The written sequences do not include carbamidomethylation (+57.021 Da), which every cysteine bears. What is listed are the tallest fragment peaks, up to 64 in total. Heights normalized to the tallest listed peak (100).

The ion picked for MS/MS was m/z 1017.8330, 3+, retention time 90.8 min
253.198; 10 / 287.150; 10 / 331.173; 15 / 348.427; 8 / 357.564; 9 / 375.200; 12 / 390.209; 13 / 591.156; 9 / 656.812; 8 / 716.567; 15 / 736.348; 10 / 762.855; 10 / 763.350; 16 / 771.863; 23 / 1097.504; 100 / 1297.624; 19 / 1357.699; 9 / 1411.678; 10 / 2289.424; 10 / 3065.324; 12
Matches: {"ETAENYLGHTAK[+42.0106]NAVITVPAYFNDSQR": 0.55, "none of these": 0.45}
Measured neutral mass: 3050.477 Da
Labelled peaks:
253.198; 10 "n/a" / 287.150; 10 "n/a" / 331.173; 15 "n/a" / 348.427; 8 "n/a" / 357.564; 9 "n/a" / 375.200; 12 "n/a" / 390.209; 13 "y3" / 591.156; 9 "n/a" / 656.812; 8 "n/a" / 716.567; 15 "n/a" / 736.348; 10 "b13++" / 762.855; 10 "b14-H2O++" / 763.350; 16 "b14-NH3++" / 771.863; 23 "b14++" / 1097.504; 100 "y9" / 1297.624; 19 "y11" / 1357.699; 9 "n/a" / 1411.678; 10 "n/a" / 2289.424; 10 "n/a" / 3065.324; 12 "n/a"

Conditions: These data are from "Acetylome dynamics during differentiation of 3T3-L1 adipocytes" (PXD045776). The biological material was derived from Mus musculus. Conditions of this sample: strain: 3T3-L1; material: differentiating adipocyte cells; extract: acetyl-lysine peptide immunoaffinity enrichment. The digesting enzyme was trypsin. Spectra were acquired on Q Exactive HF.